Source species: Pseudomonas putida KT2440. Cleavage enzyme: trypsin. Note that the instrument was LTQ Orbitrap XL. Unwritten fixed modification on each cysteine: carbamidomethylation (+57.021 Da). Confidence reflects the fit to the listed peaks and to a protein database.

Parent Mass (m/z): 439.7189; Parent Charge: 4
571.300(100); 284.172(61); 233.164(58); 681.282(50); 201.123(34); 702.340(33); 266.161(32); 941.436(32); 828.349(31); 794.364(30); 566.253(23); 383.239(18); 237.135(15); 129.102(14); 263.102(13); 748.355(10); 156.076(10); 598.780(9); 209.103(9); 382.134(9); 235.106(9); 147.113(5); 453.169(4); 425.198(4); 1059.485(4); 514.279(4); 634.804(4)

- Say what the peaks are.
  m/z 147.11: y1
m/z 284.17: y2
m/z 383.24: y3
m/z 514.28: y4
m/z 571.30: y5
m/z 702.34: y6
m/z 1059.49: y9
m/z 598.78: y10^2+
m/z 748.36: y13^2+
m/z 941.44: b8
m/z 129.10: y1-H2O
m/z 266.16: y2-H2O
m/z 233.16: a2
m/z 209.10: int(AH)
m/z 235.11: int(FD-CO)
m/z 237.14: int(VH)
m/z 263.10: int(FD)
m/z 382.13: int(HED)
m/z 425.20: int(GMVH)
m/z 453.17: int(AHED)

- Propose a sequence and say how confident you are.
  {"LFDLAHEDIMGMVHK": 0.99}

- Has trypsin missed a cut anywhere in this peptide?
  Zero.

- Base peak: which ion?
  At m/z 571.300 the ion is y5, which denotes the last 5 residues (GMVHK), charge 1+.

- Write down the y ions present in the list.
  y1, y2, y3, y4, y5, y6, y9, y10 and y13.